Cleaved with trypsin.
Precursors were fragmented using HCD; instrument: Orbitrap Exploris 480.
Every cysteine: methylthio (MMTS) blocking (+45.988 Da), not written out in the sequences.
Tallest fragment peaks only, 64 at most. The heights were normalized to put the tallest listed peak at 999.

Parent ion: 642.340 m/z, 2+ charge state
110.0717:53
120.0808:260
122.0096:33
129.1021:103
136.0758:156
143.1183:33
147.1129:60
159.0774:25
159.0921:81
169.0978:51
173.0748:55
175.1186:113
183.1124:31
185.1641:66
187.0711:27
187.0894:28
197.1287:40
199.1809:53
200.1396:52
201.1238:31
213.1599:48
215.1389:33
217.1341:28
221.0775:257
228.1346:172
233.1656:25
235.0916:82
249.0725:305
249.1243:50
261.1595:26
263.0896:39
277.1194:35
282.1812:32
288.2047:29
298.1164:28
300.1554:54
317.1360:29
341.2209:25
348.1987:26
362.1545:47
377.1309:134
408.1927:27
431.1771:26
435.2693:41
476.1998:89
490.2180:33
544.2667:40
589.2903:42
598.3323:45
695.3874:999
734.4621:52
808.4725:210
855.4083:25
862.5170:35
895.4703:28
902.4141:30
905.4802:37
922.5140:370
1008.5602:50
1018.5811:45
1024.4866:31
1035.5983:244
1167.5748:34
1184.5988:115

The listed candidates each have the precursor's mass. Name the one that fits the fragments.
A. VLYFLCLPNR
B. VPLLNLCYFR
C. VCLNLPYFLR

VCLNLPYFLR (C).

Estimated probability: 0.99
Labelled peaks: immonium F 120.0808, immonium Y 136.0758, y1 175.1186, int(LN-CO) 200.1396, a2 221.0775, int(LN) 228.1346, int(FL-CO) 233.1656, int(CL-CO) 235.0916, b2 249.0725, int(FL) 261.1595, int(CL) 263.0896, y2 288.2047, int(LNL) 341.2209, y5++ 348.1987, b3 362.1545, int(CLN) 377.1309, int(PYF) 408.1927, y3 435.2693, b4 476.1998, int(CLNL) 490.2180, b5 589.2903, y4 598.3323, y5 695.3874, y6 808.4725, y7-NH3 905.4802, y7 922.5140, y8-NH3 1018.5811, y8 1035.5983, y9-NH3 1167.5748, y9 1184.5988